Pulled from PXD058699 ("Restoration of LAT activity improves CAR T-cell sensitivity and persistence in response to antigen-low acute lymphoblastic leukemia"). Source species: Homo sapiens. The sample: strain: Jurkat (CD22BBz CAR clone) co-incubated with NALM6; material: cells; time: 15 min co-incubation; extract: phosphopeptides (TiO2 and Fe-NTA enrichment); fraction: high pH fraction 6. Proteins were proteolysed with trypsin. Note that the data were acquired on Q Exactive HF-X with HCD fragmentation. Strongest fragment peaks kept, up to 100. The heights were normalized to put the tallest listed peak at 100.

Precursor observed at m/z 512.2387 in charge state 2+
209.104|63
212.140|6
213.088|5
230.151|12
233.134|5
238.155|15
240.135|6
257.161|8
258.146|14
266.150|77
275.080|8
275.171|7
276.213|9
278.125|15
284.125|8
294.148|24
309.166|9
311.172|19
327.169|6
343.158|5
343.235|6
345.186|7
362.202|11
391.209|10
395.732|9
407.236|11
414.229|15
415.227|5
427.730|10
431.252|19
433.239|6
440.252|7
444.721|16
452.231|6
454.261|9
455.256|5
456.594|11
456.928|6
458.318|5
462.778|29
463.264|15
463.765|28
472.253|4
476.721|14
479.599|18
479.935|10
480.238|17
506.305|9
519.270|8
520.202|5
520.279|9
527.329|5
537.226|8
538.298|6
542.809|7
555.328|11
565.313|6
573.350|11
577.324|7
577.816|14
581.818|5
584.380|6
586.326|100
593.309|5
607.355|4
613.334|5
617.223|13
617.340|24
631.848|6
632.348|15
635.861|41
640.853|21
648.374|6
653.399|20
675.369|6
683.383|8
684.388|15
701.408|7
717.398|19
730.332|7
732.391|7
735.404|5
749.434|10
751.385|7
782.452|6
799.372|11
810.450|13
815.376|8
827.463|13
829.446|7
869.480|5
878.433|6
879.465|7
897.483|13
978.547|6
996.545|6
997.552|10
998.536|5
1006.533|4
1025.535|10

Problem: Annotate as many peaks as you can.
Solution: b2 at 209.10, y2-64 at 230.15, b3-98 at 278.13, y2 at 294.15, y3-64 at 343.24, b4-98 at 391.21, y3 at 407.24, y7-98(2+) at 427.73, y7-64(2+) at 444.72, y7(2+) at 476.72, prec-64(2+) at 480.24, b5-98 at 519.27, y5-64 at 584.38, b6-98 at 632.35, y5 at 648.37, y6-98 at 717.40, b6 at 730.33, y6 at 815.38

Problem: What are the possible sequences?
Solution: AHS[+79.9663]IQIM[+15.9949]K (confidence 99%)

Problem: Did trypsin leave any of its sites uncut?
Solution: No missed cleavages.

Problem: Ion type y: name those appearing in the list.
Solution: y2, y3, y5, y6 and y7.